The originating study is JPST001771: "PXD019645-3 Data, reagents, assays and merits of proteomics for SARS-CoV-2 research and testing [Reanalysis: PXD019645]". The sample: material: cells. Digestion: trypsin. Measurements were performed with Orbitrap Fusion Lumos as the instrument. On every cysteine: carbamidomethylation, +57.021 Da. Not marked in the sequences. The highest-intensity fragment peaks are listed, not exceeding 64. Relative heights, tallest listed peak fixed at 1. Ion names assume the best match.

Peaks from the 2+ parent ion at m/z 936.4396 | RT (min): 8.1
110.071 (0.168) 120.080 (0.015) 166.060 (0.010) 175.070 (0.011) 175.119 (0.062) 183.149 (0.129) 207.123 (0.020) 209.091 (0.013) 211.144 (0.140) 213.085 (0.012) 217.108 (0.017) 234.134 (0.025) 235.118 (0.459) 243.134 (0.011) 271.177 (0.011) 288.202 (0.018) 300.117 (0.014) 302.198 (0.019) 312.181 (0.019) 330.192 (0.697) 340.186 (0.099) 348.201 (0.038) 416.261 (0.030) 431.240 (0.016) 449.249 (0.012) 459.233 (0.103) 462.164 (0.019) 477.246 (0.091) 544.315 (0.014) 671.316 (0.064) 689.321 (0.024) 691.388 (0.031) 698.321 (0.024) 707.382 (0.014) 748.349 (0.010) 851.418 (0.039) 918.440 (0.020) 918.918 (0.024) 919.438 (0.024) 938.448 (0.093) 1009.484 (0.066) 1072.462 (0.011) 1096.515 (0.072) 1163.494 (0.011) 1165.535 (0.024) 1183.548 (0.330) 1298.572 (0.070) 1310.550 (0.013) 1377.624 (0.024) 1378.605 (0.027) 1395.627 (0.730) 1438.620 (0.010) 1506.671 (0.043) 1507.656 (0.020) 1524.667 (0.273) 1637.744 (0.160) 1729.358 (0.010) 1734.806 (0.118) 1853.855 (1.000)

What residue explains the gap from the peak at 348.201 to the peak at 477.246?
Peak-to-peak difference 129.045; matches glutamate (E), residue mass 129.043.

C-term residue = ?
R, that is, arginine.

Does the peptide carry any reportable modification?
No.

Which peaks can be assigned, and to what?
1395.627 = y12 | 330.192 = b3-H2O | 235.118 = b2 | 1183.548 = y10 | 1524.667 = y13 | 110.071 = H immonium | 1637.744 = y14 | 211.144 = int PL | 183.149 = int PL-CO | 1734.806 = y15 | 459.233 = b4-H2O | 340.186 = int PLE | 938.448 = y7 | 477.246 = b4 | 1096.515 = y9 | 1298.572 = y11 | 1009.484 = y8 | 671.316 = b6-H2O | 175.119 = y1 | 1506.671 = y13-H2O | 851.418 = y6 | 348.201 = b3 | 691.388 = y5 | 416.261 = y3 | 1378.605 = y12-NH3 | 689.321 = b6 | 1165.535 = y10-H2O | 1377.624 = y12-H2O | 698.321 = y12^2 | 207.123 = a2 | 1507.656 = y13-NH3 | 288.202 = y2 | 217.108 = b2-H2O | 120.080 = F immonium | 300.117 = int PDS | 544.315 = y4 | 1310.550 = b12-H2O | 449.249 = a4 | 213.085 = int PD | 175.070 = int SS | 243.134 = int LE | 271.177 = y2-NH3

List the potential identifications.
1) HPLEPDSSASCFQQLR, probability 99%

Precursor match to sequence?
+0.8 ppm, based on a calculated m/z of 936.4389.

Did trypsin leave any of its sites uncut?
No missed sites.

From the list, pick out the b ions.
b2, b3, b4 and b6.